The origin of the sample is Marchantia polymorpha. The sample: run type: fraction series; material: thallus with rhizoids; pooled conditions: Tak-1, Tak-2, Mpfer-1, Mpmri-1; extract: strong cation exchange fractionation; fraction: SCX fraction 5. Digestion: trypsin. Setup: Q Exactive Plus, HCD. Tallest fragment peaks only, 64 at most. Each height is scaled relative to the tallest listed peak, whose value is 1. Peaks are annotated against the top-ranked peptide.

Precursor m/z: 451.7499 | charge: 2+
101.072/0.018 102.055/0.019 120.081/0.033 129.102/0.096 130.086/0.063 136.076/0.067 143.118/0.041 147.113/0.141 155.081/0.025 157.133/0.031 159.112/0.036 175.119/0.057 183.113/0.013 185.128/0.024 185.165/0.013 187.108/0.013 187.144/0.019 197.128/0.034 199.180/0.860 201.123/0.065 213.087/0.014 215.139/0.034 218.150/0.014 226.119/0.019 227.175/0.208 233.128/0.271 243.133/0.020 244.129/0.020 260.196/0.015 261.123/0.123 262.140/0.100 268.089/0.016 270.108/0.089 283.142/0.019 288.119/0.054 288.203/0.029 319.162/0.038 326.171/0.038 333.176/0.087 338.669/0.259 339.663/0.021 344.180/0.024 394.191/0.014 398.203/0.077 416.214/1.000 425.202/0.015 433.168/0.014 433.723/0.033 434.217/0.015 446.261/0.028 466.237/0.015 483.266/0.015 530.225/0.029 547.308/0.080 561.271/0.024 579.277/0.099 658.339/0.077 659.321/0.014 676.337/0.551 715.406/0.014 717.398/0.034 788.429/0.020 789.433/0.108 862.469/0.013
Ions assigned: 129.10 -> y1-18 | 130.09 -> y1-17 | 136.08 -> immonium Y | 147.11 -> y1 | 155.08 -> internal PG | 199.18 -> a2 | 227.18 -> b2 | 233.13 -> internal PY-28 | 244.13 -> y2-18 | 261.12 -> internal PY | 262.14 -> y2 | 270.11 -> internal PGD | 319.16 -> y3 | 338.67 -> y6^2+ | 398.20 -> y4-18 | 416.21 -> y4 | 433.17 -> internal YPGD | 530.23 -> internal PYPGD | 561.27 -> y5-18 | 579.28 -> y5
Best hit: LLPYPGDK
Conf.: good, 90%
Mods: none | Calculated monoisotopic mass: 901.4909 Da | Error: -6.3 ppm | Bond coverage: 6 of 7 | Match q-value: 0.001 | Neutral mass: 901.485 Da
Probable co-eluting peptide: LLETLADK (2+), giving 333.18 -> y3 | 446.26 -> y4 | 547.31 -> y5 | 789.43 -> y7